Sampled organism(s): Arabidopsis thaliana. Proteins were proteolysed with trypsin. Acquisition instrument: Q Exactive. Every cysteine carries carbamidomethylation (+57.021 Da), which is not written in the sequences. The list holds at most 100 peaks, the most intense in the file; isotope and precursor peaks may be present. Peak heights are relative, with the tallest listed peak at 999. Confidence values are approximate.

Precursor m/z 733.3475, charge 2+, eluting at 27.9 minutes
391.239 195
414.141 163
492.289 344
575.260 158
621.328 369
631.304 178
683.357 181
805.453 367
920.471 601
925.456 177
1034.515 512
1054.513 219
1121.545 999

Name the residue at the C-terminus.
Lysine, written K.

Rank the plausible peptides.
- EGSASNDAIETMIK (prob. 0.99)

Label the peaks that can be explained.
391.239	y3
492.289	y4
621.328	y5
631.304	y12-H2O^2
805.453	y7
920.471	y8
1034.515	y9
1121.545	y10

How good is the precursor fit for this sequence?
Calculation gives m/z 733.3456, hence an error of +2.6 ppm.

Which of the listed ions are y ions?
y3, y4, y5, y7, y8, y9 and y10.